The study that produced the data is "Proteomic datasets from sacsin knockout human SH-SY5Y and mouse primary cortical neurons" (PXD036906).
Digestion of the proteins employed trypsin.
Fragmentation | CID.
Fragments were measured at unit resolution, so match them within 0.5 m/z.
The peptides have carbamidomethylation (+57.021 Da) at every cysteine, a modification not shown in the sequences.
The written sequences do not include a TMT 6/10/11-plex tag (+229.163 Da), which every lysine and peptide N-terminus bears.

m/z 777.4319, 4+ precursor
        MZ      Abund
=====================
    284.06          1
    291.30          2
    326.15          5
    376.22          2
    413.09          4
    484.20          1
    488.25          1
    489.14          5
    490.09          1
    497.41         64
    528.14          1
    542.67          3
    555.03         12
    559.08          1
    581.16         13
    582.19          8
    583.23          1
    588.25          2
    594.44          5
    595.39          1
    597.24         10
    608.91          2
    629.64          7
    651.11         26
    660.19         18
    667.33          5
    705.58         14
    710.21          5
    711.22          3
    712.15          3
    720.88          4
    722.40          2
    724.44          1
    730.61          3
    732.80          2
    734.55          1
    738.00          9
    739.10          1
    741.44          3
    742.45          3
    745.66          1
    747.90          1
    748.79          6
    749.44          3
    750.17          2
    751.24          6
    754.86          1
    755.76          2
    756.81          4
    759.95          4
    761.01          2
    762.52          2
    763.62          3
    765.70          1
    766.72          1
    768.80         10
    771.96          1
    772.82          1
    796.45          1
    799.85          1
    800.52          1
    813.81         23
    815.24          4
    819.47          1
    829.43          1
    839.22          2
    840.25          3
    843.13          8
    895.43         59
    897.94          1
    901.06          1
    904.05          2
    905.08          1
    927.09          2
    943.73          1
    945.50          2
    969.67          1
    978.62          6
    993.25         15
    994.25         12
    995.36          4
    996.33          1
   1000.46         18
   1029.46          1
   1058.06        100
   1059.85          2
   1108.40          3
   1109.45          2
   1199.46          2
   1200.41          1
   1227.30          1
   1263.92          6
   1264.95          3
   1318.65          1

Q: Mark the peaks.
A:
ion	m/z
y5	581.16
y6 +E	710.21
y9 +PGE	993.25
y9(2+)	497.41
y10 +D	1108.40
y10(2+)	555.03
y12(2+) +PL	660.19
y13(2+) +Y	741.44
b10(2+)	748.79
b11(2+) +E	813.81
b12(2+) +Y	895.43
b14(2+) +PL	1000.46
b15(2+) +D	1058.06
y6 13C	711.22
y9 13C	994.25
y10 13C	1109.45

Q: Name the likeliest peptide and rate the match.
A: EAELTGKLPVEYPLDPGEEPPIVR (99%)

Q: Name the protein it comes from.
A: FERM domain-containing protein 4A (Frmd4a, Q8BIE6), residues 401 to 424.